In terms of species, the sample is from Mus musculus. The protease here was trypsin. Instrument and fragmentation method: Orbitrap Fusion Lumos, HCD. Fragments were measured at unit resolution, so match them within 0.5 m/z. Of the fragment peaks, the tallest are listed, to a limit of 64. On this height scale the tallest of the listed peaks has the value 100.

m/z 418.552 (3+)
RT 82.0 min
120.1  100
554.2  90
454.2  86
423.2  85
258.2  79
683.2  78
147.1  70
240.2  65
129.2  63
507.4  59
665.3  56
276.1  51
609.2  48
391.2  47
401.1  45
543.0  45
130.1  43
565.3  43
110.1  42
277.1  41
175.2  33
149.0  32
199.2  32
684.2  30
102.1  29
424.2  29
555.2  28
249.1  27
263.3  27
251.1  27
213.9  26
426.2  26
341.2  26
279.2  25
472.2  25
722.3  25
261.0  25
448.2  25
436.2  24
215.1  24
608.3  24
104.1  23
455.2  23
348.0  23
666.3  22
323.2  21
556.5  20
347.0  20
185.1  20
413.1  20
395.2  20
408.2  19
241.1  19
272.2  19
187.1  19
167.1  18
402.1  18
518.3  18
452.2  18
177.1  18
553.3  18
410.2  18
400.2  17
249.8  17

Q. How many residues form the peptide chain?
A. Length: 10 residues.

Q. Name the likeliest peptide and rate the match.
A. EKTLVEMFEK
Confidence: secure

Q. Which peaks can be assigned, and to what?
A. a1 = 102.1, Imm-M = 104.1, Imm-F = 120.1, y1 = 147.1, b2 = 258.2, y2 = 276.1, y3 = 423.2, y3 13C = 424.2, y7++ = 448.2, b4-H2O = 454.2, b4-H2O 13C = 455.2, b4 = 472.2, b5-H2O = 553.3, y4 = 554.2, y4 13C = 555.2, y5 = 683.2, y5 13C = 684.2

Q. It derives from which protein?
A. Steroid 17-alpha-hydroxylase/17,20 lyase (Cyp17a1, P27786), residues 239 to 248.

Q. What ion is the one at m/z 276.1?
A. m/z 276.1: y2, the last 2 residues (EK), charge 1+.